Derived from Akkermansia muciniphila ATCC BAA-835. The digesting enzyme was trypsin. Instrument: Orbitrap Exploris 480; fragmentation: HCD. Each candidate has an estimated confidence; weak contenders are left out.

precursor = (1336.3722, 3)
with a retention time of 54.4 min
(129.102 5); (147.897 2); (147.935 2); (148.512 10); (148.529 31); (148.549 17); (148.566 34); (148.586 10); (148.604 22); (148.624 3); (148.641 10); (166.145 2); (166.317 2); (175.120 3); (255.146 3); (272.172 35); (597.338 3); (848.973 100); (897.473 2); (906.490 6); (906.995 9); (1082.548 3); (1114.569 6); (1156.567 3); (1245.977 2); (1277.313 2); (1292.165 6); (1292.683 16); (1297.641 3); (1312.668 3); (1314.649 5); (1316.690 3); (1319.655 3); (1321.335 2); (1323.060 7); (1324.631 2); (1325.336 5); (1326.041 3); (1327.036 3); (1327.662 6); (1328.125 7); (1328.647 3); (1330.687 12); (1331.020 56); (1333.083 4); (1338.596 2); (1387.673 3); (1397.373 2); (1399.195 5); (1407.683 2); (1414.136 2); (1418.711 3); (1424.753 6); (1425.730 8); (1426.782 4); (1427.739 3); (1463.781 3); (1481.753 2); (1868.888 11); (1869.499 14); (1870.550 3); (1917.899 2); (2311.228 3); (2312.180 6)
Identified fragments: 848.973 (y15++); 1331.020 (prec-NH3+++ 13C); 272.172 (y2+); 1292.683 (b11-NH3+); 1330.687 (prec-NH3+++); 906.995 (y16++ 13C); 906.490 (y16++); 1114.569 (y19++); 1424.753 (b12+); 1292.165 (y22++); 175.120 (y1+); 1082.548 (b9+); 1418.711 (b24-H2O++); 597.338 (y5+); 1427.739 (b24++); 255.146 (y2-NH3+); 897.473 (y16-H2O++)
Sequences that fit:
#1 NIVRELNNEKVDILEWTEDPVTFVREALSPVEPR | probable
Explained intensity: 48%; Protein match: Transcription termination/antitermination protein NusA (nusA, B2UQQ4); Protein positions: 265-298; Protein's organism: Akkermansia muciniphila; Order not fixed by the main ion series: N1-E9, K10-D12, I13-E15, W16-E18, P20-V24, R25-S29, P30-E32